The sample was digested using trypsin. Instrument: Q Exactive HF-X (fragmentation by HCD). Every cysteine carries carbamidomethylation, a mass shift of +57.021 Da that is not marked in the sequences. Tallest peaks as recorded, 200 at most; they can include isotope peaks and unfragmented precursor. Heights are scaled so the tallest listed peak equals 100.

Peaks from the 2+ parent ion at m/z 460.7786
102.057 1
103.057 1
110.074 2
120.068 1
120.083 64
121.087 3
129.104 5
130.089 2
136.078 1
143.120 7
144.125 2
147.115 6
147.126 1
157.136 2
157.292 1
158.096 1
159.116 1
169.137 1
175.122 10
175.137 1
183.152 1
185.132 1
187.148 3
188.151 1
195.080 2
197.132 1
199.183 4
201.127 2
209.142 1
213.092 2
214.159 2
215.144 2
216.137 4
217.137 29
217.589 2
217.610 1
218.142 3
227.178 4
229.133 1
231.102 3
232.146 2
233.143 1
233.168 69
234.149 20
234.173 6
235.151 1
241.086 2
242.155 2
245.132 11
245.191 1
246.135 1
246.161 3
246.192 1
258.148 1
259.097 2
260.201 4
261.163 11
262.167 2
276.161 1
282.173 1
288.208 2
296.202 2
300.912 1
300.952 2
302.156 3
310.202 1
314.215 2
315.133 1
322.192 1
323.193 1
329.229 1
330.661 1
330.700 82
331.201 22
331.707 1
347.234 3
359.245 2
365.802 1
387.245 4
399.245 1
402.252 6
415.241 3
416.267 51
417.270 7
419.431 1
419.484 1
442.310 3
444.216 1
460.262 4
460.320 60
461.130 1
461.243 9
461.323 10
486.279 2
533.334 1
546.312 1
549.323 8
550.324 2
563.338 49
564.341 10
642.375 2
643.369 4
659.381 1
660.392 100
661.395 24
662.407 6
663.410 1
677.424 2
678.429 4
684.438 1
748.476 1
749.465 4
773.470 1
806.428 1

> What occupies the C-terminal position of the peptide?
Arginine, i.e. R.

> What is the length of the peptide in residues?
Peptide length = 8 residues.

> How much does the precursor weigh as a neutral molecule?
That works out to 919.543 Da: (m/z − 1.00728) × 2.

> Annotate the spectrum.
120.083 [immonium F] | 121.087 [immonium F isotope] | 157.136 [internal IA-CO] | 158.096 [y1-NH3] | 175.122 [y1] | 185.132 [internal IA] | 217.137 [internal PF-CO] | 218.142 [internal PF-CO isotope] | 229.133 [y2-NH3] | 233.168 [a2] | 234.173 [a2 isotope] | 242.155 [internal GIA] | 245.132 [internal PF] | 246.135 [internal PF isotope] | 246.161 [y2] | 261.163 [b2] | 262.167 [b2 isotope] | 282.173 [y5++] | 302.156 [internal PFG] | 330.700 [y6++] | 331.201 [y6++ isotope] | 359.245 [y3] | 387.245 [y7++] | 399.245 [y4-NH3] | 415.241 [internal LPFG] | 416.267 [y4] | 417.270 [y4 isotope] | 486.279 [internal PFGIA] | 546.312 [y5-NH3] | 563.338 [y5] | 564.341 [y5 isotope] | 643.369 [y6-NH3] | 660.392 [y6] | 661.395 [y6 isotope] | 773.470 [y7]

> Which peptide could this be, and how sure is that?
FLPFGIAR
How sure: 99%